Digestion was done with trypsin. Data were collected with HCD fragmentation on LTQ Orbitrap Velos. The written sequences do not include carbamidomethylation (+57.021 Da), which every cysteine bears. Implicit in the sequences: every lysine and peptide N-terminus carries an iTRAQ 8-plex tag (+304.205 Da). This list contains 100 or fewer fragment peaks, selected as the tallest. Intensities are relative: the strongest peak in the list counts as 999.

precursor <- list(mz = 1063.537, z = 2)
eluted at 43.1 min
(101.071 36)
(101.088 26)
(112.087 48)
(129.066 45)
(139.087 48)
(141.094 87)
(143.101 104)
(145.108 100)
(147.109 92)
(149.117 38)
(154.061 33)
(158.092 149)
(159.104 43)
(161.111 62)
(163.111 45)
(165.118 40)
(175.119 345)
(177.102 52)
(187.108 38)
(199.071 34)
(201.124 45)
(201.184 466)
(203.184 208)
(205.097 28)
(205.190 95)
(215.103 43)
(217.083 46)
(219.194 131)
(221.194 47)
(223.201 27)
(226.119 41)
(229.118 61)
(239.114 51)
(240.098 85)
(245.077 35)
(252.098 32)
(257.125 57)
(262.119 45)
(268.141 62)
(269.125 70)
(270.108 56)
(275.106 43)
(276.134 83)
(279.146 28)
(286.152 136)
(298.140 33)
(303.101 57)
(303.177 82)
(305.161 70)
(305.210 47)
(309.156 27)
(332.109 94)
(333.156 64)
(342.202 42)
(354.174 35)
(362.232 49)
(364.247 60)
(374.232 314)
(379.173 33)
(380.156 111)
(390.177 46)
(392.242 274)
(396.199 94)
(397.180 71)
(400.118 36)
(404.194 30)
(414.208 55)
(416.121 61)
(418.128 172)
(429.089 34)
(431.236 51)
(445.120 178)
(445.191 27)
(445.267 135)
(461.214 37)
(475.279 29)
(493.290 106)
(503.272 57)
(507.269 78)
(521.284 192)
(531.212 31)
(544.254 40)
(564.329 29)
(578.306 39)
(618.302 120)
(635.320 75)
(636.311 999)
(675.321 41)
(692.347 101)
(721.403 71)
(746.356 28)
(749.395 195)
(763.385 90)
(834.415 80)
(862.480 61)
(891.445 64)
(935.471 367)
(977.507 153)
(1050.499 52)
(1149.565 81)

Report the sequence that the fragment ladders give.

Charge 2+ and m/z 1063.537 put the neutral mass of the precursor at 2125.059 Da.

y ladder, starting at 19.018 for water plus a proton, read from the C-terminus:
y1 175.119: +156.101 = R
y2 303.177: +128.058 = Q
y3 431.236: +128.059 = Q
y4 578.306: +147.070 = F
y5 635.320: +57.014 = G
y6 692.347: +57.027 = G
y7 763.385: +71.038 = A
y8 834.415: +71.030 = A
y9 935.471: +101.056 = T
y10 1050.499: +115.028 = D
y11 1149.565: +99.066 = V
From the final y ion to the full peptide (MH+): 976.50 = residues not identified by this step

b series | from N-terminus | start H+ (1.007):
b1 392.242: +391.235 = S with the terminal +304.21
b2 521.284: +129.042 = E
b3 636.311: +115.027 = D
b4 749.395: +113.084 = L/I
b5 862.480: +113.085 = L/I
b6 977.507: +115.027 = D

Matched peptide: SEDLLDVDTAAGGFQQR. Calculated mass: 2125.059 Da. Note that the steps do not separate L from I.

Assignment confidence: 99%
Peak labels:
101.07 → Imm-Q
112.09 → Imm-R-NH3
129.07 → int. AG
158.09 → y1-NH3
175.12 → y1
177.10 → int. GF-CO
187.11 → int. DV-CO
199.07 → int. DT-H2O
201.12 → int. DL-CO
205.10 → int. GF
215.10 → int. DV
217.08 → int. DT
229.12 → int. DL
245.08 → int. ED
257.13 → int. QQ
262.12 → int. GGF
276.13 → int. FQ
286.15 → y2-NH3
303.18 → y2
305.21 → tag ion
333.16 → int. GFQ
342.20 → int. DLL
364.25 → a1
390.18 → int. GGFQ
392.24 → b1
404.19 → int. FQQ
414.21 → y3-NH3
431.24 → y3
461.21 → int. GFQQ
493.29 → a2
503.27 → b2-H2O
521.28 → b2
578.31 → y4
618.30 → b3-H2O
635.32 → y5
636.31 → b3
675.32 → y6-NH3
692.35 → y6
721.40 → a4
746.36 → y7-NH3
749.40 → b4
763.39 → y7
834.42 → y8
862.48 → b5
935.47 → y9
977.51 → b6
1050.50 → y10
1149.57 → y11